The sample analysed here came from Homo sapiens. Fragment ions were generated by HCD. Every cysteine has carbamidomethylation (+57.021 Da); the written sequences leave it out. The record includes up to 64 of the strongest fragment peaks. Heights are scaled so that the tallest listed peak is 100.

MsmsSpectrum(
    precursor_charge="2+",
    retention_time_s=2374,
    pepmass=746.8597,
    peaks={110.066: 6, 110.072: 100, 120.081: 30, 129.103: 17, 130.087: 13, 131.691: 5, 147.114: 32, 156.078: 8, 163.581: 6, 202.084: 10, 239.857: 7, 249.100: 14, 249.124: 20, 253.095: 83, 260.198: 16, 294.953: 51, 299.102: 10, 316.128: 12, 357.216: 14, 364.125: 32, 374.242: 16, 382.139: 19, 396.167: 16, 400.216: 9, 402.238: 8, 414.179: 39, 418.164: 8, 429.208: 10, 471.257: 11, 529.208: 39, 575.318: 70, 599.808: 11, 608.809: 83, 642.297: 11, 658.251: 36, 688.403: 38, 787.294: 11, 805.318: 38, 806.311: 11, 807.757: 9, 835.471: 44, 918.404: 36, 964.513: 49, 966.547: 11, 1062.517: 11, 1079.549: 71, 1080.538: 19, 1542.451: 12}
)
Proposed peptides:
* FEHDEFLSNNLK (high)
Calculated mass: 1491.6994 Da
Precursor error: +3.6 ppm
Share of listed intensity explained: 82%
Bonds covered: 9 of 11
Measured neutral mass: 1491.705 Da
Order taken from the database: F1-E2, S8-N9
Peak annotations: 147.11: y1, 260.20: y2, 374.24: y3, 575.32: y5, 688.40: y6, 835.47: y7, 964.51: y8, 1079.55: y9, 608.81: y10++, 414.18: b3, 529.21: b4, 658.25: b5, 805.32: b6, 918.40: b7, 129.10: y1-H2O, 130.09: y1-NH3, 357.22: y3-NH3, 471.26: y4-NH3, 1062.52: y9-NH3, 396.17: b3-H2O, 249.12: a2, 202.08: internal SN, 253.10: internal HD, 316.13: internal SNN, 364.13: internal EHD-H2O, 382.14: internal EHD, 429.21: internal LSNN, 110.07: Imm-H, 120.08: Imm-F